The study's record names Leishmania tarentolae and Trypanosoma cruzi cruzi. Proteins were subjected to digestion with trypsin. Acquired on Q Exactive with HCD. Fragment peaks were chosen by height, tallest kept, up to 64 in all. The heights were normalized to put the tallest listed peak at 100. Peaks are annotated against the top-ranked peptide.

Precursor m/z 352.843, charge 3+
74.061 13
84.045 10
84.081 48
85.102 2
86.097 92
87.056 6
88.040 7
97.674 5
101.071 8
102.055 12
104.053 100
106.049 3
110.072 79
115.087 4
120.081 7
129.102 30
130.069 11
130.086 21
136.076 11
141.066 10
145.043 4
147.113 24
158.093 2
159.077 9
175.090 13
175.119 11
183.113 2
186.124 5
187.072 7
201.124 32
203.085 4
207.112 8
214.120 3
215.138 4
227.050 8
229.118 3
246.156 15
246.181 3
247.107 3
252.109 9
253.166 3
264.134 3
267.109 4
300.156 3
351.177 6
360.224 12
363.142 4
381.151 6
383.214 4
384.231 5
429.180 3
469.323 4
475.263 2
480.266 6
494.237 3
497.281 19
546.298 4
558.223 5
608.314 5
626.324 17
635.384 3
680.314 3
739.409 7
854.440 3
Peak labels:
| m/z | ion |
|---|---|
| 147.113 | y1 +K |
| 74.061 | y1(2+) |
| 246.181 | y2 +V |
| 360.224 | y3 +N |
| 497.281 | y4 +H |
| 626.324 | y5 +E |
| 739.409 | y6 +I |
| 854.440 | y7 +D |
| 203.085 | b2 +MA |
| 129.102 | y1-18 |
| 130.086 | y1-17 |
| 608.314 | y5-18 |
| 175.090 | a2 |
| 159.077 | int AD-28 |
| 186.124 | int NV-28 |
| 187.072 | int AD |
| 201.124 | int DI-28 |
| 214.120 | int NV |
| 229.118 | int DI |
| 252.109 | int HN |
| 267.109 | int EH |
| 300.156 | int ADI |
| 351.177 | int HNV |
| 363.142 | int EHN-18 |
| 381.151 | int EHN |
| 494.237 | int IEHN |
| 84.045 | immonium E-18 |
| 84.081 | immonium K-17 |
| 86.097 | immonium L/I |
| 87.056 | immonium N |
| 88.040 | immonium D |
| 102.055 | immonium E |
| 104.053 | immonium M |
| 110.072 | immonium H |
Likeliest peptide: MADIEHNVK
ID confidence: near certain, 99%
Modified residues: none; Chemical formula: C44H73N13O15S; Cleavages seen: 7 of 8; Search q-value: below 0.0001; Protein: Trichohyalin (LtaPh_2210000, A0A640KG94); Residues: 196-204; Neutral mass: 1055.507 Da